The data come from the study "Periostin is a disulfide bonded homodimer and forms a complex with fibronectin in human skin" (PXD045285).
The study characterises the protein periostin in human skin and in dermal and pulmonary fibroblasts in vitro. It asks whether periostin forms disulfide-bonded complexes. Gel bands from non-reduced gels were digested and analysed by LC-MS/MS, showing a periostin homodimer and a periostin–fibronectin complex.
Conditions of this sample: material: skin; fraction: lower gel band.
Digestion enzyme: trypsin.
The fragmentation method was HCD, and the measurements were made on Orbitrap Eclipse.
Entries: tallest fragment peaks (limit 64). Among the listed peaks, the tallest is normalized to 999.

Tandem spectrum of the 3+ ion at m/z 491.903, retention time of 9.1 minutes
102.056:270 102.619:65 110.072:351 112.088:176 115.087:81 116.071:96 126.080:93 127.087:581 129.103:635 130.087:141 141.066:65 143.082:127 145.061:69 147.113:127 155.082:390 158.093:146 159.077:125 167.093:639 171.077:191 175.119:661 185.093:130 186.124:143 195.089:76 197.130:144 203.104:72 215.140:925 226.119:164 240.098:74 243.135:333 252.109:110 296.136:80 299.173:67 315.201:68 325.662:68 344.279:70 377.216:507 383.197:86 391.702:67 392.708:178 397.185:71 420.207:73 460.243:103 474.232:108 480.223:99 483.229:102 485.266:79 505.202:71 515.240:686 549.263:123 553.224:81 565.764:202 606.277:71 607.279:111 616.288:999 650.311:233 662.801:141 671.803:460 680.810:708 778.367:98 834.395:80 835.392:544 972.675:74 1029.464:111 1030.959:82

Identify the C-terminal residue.
R = arginine.

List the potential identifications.
LETTH(+57.02)GQTGDTTR [0.90]

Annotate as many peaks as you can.
102.056 -> Imm-E; 110.072 -> Imm-H; 112.088 -> Imm-R-NH3; 141.066 -> TG-H2O internal; 158.093 -> y1-NH3; 159.077 -> TG internal; 175.119 -> y1; 185.093 -> TT-H2O internal; 203.104 -> TT internal; 215.140 -> a2; 243.135 -> b2; 252.109 -> H(+57.02)G internal; 296.136 -> TH(+57.02) internal; 325.662 -> y6^2; 377.216 -> y3; 397.185 -> TTH(+57.02) internal; 474.232 -> y4-H2O; 515.240 -> y9^2; 549.263 -> y5; 565.764 -> y10^2; 607.279 -> y11-H2O^2; 616.288 -> y11^2; 650.311 -> y6; 671.803 -> y12-H2O^2; 680.810 -> y12^2; 778.367 -> y7; 835.392 -> y8; 1029.464 -> y9

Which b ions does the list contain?
b2.

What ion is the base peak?
Peak m/z 616.288 -> y11^2: the last 11 residues (TTHGQTGDTTR), charge 2+.